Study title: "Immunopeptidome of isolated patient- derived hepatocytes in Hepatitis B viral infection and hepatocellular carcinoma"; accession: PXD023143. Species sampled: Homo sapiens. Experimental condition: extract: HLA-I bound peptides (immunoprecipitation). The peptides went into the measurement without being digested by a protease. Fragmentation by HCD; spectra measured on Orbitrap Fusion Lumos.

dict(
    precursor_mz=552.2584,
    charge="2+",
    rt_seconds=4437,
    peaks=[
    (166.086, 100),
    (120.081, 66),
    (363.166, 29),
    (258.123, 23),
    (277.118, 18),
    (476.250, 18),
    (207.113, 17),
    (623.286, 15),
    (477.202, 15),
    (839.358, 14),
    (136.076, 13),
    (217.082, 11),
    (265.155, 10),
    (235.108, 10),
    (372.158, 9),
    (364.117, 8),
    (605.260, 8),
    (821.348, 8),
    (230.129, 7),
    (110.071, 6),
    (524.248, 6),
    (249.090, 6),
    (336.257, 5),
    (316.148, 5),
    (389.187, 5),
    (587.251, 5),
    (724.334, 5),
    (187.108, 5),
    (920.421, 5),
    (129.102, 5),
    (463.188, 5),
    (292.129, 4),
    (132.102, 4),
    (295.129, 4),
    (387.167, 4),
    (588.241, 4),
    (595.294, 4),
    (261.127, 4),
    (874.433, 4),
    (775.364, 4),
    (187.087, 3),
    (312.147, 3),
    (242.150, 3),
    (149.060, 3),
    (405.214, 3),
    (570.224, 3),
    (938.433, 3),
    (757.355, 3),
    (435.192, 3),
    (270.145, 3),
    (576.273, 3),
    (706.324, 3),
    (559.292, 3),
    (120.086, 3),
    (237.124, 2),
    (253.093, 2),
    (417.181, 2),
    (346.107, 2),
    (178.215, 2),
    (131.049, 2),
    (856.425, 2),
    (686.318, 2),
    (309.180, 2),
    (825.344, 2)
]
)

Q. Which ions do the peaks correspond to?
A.
166.086	y1 +F
265.155	y2 +V
235.108	b2 +AY
363.166	b3 +Q
476.250	b4 +L
623.286	b5 +M[Oxidation]
724.334	b6 +T
839.358	b7 +D
938.433	b8 +V
706.324	b6-H2O
775.364	b7-CH4SO
821.348	b7-H2O
874.433	b8-CH4SO
920.421	b8-H2O
207.113	a2
595.294	a5
217.082	internal TD
242.150	internal QL
249.090	internal M[Oxidation]T
261.127	internal LM[Oxidation]
292.129	internal YQ
316.148	internal TDV
346.107	internal M[Oxidation]TD-H2O
364.117	internal M[Oxidation]TD
389.187	internal QLM[Oxidation]
405.214	internal YQL
463.188	internal M[Oxidation]TDV
477.202	internal LM[Oxidation]TD
120.081	Imm-F
136.076	Imm-Y

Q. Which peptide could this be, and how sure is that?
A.
1. AYQLM[Oxidation]TDVF (prob. 0.99)